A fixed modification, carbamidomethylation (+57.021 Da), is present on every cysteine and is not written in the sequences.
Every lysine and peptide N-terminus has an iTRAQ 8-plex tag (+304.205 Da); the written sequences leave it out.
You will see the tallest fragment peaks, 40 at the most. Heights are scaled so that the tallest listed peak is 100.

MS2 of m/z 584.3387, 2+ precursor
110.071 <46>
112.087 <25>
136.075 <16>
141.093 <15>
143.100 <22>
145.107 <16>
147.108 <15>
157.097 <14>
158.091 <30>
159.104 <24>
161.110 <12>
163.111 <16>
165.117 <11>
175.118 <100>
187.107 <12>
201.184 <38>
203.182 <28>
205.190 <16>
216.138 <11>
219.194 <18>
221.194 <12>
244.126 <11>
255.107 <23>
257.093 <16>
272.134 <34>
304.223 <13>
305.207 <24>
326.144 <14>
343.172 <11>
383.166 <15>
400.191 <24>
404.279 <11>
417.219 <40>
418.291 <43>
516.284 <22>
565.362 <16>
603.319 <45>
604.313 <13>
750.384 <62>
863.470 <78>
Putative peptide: IFSVGANR
Est. probability: 99%
Modified residues: only the fixed ones
Explained intensity: 52%
Order taken from the database: G5-N7
Peak annotations:
175.12	y1
750.38	y7
603.32	y6
418.29	b1
417.22	y4
272.13	y2-NH3
158.09	y1-NH3
112.09	immonium R-NH3
400.19	y4-NH3
305.21	cleaved tag
516.28	y5
565.36	b2
157.10	int(VG)
604.31	y6 isotope
187.11	int(SV)
244.13	int(SVG)
343.17	y3-NH3

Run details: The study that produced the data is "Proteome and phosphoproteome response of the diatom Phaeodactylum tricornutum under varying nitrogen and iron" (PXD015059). The sample originates from Phaeodactylum tricornutum. Measured on LTQ Orbitrap Velos.